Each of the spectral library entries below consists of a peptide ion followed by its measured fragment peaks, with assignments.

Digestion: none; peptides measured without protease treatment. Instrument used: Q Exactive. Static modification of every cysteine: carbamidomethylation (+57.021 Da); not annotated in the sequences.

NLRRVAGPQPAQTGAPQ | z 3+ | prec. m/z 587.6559
```
147.077:19 = y1
226.118:3 = y2-H2O
227.103:8 = y2-NH3
244.129:81 = y2
297.155:3 = y3-H2O
384.236:1 = b3
477.744:1
496.793:6 = b9++
572.323:1 = b11-NH3++
580.836:4 = b11++
630.867:4
644.866:7 = b12++
681.393:3
686.879:1 = b13-NH3++
693.414:3 = b6-NH3
695.388:1 = b13++
697.203:1
701.389:1
701.891:5
706.884:1
709.904:9
715.388:3 = b14-NH3++
723.408:3
723.900:29 = b14++
736.909:4
745.422:100
750.906:3 = b15-NH3++
759.419:49 = b15++
777.922:4
947.551:3
975.548:9 = b9-NH3
```
Probability: 99%

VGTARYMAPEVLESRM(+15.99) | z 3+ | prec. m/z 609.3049
```
141.102:5
155.082:7 = int(TA-H2O)
157.097:6 = b2
159.113:5
169.134:8
173.092:61 = int(TA)
183.150:6
185.092:7
185.165:5
197.129:5
199.108:29 = int(PE-CO)
203.103:6
212.103:5
215.139:6
225.098:5
227.103:43 = int(PE)
231.098:6
244.129:6
258.145:5 = b3
272.172:26
284.124:8
326.171:15 = int(PEV)
343.193:8
345.189:25 = y3-CH4SO
352.198:13
355.161:5
409.187:30 = y3
474.234:20 = y4-CH4SO
479.738:6 = y8-H2O++
485.284:5 = b5
488.743:21 = y8++
505.254:6
538.229:57 = y4
556.798:5
571.292:16
587.317:41 = y5-CH4SO
593.304:6
612.317:6
651.314:59 = y5
686.382:26 = y6-CH4SO
693.016:5
693.353:13
739.042:13
750.382:42 = y6
751.356:6
774.357:17
779.387:20 = b7
797.412:14
815.425:6 = y7-CH4SO
822.432:36 = a8
825.434:5
831.916:5 = y15-CH4SO++
832.413:15 = b8-H2O
845.395:18
850.425:100 = b8
863.919:17 = y15++
868.381:5
879.420:14 = y7
912.481:20 = y8-CH4SO
976.473:14 = y8
1048.527:6 = a10
1049.491:15
1076.522:64 = b10
1175.590:14 = b11
```
Probability: 99%

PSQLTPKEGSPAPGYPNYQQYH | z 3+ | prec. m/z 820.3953
```
155.082:30 = int(PG)
155.087:3
167.082:7 = b2-H2O
185.092:17 = b2
204.087:5
212.103:14 = int(PN)
216.098:4 = int(SQ)
226.118:19 = int(APG)
226.155:8 = int(PK)
233.059:3
236.480:4
250.086:37
262.086:5
290.150:8
295.141:22 = b3-H2O
301.130:5 = y2-H2O
313.151:32 = b3
318.145:8 = int(PGY)
341.182:6
375.166:6 = int(YPN)
426.234:15 = b4
438.166:6
456.696:5
465.700:5
475.213:7 = y7++
486.198:6
499.252:7 = int(PKEGS)
503.223:6 = int(PNYQ)
509.273:22 = b5-H2O
527.283:17 = b5
556.745:5 = y8++
631.285:20 = int(PNYQQ)
633.784:26 = y10++
639.933:5
667.342:63
738.320:7 = y5
768.390:6
777.325:8
794.345:16 = int(PNYQQY)
803.337:5
852.360:6 = y6
859.356:5
931.399:7
932.395:20 = y7-NH3
949.416:100 = y7
1001.433:16
1025.529:14 = b10
1070.454:8
1088.471:12
1112.486:6 = y8
1169.496:7 = y9
1183.523:6
1193.622:27 = b12
1202.546:6
1266.558:47 = y10
1360.036:6
1417.677:5
```
Probability: 99%

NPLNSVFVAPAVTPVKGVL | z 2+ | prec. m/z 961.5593
```
169.097:12 = int(AP)
169.134:13 = int(PV-CO)
183.149:5 = int(PL-CO)
184.108:12 = a2
195.077:15 = b2-NH3
197.129:11 = int(PV)
211.144:10 = int(PL)
212.103:41 = b2
247.145:5 = int(VF)
266.150:19
268.166:17 = int(VAP)
297.192:5 = a3
301.151:5 = int(NSV)
307.177:27 = b3-H2O
325.187:98 = b3
325.223:62 = int(PVK)
351.203:13
369.213:15 = int(PAVT)
379.235:5
382.245:11 = int(PVKG)
394.209:20
405.178:12
412.219:15 = int(PLNS)
416.286:43 = y4
422.204:17 = b4-NH3
426.271:14 = int(TPVK)
439.231:23 = b4
481.314:26 = int(PVKGV)
483.293:9
486.271:9
491.225:15
493.278:20
508.250:21 = b5-H2O
526.263:26 = b5
562.299:6
582.362:19
590.294:27
597.339:5 = a6
607.319:27 = b6-H2O
612.408:78 = y6
625.331:14 = b6
693.430:15
713.456:37 = y7
738.347:5
750.451:11
755.371:17 = b7-NH3
757.425:9
764.469:9
772.400:15 = b7
849.523:22
854.441:11 = b8-NH3
871.469:10 = b8
920.553:22
925.480:11 = b9-NH3
980.615:100 = y10
1019.620:11
1051.653:63 = y11
1067.621:5
1150.723:31 = y12
1166.697:13
1297.792:71 = y13
1396.861:19 = y14
1483.890:18 = y15
1597.933:23 = y16
```
Probability: 99%